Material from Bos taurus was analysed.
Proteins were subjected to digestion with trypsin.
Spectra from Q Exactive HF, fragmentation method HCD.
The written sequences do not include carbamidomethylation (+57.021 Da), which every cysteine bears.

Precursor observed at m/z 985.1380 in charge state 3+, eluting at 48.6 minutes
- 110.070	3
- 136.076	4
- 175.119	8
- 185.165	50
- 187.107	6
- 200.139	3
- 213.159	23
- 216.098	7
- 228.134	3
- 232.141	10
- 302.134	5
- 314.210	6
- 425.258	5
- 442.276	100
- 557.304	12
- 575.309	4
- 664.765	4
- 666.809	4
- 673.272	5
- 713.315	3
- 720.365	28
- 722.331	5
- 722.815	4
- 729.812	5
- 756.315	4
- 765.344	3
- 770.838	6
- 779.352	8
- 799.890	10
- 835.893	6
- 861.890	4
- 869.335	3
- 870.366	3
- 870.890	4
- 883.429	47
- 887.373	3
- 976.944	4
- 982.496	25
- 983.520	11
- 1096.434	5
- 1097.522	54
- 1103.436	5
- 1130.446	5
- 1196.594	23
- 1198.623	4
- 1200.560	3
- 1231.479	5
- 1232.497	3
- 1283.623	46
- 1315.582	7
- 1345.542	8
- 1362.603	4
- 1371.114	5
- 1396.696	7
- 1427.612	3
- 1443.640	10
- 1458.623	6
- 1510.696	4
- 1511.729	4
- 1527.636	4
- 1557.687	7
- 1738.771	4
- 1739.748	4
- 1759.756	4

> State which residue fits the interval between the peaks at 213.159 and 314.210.
The gap equals 101.051 and corresponds to threonine (T), which has a residue mass of 101.048.

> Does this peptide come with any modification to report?
No modifications to list.

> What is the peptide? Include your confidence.
VITNFNSAHDTDQNLSVDVYYDPLGR
Confidence in the match: near certain, 99%
Other possibilities: n/a

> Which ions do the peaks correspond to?
| m/z | ion |
|---|---|
| 110.07 | imm(H) |
| 136.08 | imm(Y) |
| 175.12 | y1+ |
| 185.17 | a2+ |
| 187.11 | internal SV |
| 200.14 | internal NL-CO |
| 213.16 | b2+ |
| 216.10 | internal TN |
| 228.13 | internal NL |
| 232.14 | y2+ |
| 302.13 | internal SVD |
| 314.21 | b3+ |
| 442.28 | y4+ |
| 557.30 | y5+ |
| 575.31 | b5+ |
| 713.32 | b13-H2O++ |
| 720.37 | y6+ |
| 722.33 | b13++ |
| 770.84 | b14-NH3++ |
| 779.35 | b14++ |
| 835.89 | b15++ |
| 870.89 | b16-NH3++ |
| 883.43 | y7+ |
| 976.94 | y17-NH3++ |
| 982.50 | y8+ |
| 1097.52 | y9+ |
| 1196.59 | y10+ |
| 1200.56 | b11+ |
| 1283.62 | y11+ |
| 1315.58 | b12+ |
| 1362.60 | y24-NH3++ |
| 1371.11 | y24++ |
| 1396.70 | y12+ |
| 1443.64 | b13+ |
| 1557.69 | b14+ |

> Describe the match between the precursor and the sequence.
Taking 985.1369 as the calculated m/z, the error equals +1.1 ppm.

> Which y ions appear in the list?
y1, y2, y4, y5, y6, y7, y8, y9, y10, y11, y12 and y24.